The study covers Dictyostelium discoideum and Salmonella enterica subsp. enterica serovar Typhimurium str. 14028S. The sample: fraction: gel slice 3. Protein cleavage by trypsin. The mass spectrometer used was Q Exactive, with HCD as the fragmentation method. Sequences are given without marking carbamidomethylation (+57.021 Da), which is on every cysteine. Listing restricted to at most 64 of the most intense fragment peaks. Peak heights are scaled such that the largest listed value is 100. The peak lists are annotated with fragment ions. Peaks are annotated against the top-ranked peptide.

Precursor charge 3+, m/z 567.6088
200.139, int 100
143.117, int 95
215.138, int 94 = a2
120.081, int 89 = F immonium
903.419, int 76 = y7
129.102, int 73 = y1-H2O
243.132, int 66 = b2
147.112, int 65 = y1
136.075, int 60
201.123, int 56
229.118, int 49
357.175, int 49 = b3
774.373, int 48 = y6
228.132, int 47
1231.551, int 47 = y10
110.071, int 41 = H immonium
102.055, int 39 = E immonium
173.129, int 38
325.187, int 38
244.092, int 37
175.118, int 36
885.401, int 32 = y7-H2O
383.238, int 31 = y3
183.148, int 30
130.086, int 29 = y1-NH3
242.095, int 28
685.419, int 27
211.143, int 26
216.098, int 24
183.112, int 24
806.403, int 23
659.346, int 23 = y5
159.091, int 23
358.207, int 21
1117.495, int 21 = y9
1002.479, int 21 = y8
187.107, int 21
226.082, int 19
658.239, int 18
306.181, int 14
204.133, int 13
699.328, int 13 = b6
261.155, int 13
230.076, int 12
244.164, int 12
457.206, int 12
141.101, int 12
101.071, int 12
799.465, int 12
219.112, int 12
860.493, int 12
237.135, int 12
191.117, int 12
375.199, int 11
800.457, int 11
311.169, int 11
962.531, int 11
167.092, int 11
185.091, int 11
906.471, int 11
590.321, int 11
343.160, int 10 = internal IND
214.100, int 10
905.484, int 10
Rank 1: IENINDVEDFEHVK
Confidence: confident
Modifications: none
Formula: C74H113N19O27
Theoretical neutral mass: 1699.8053 Da
Precursor mass error: -0.4 ppm
Source protein: Myosin-I heavy chain (myoI, Q9U1M8)
Location: 237-250
Protein's organism: Dictyostelium discoideum
Neutral mass: 1699.805 Da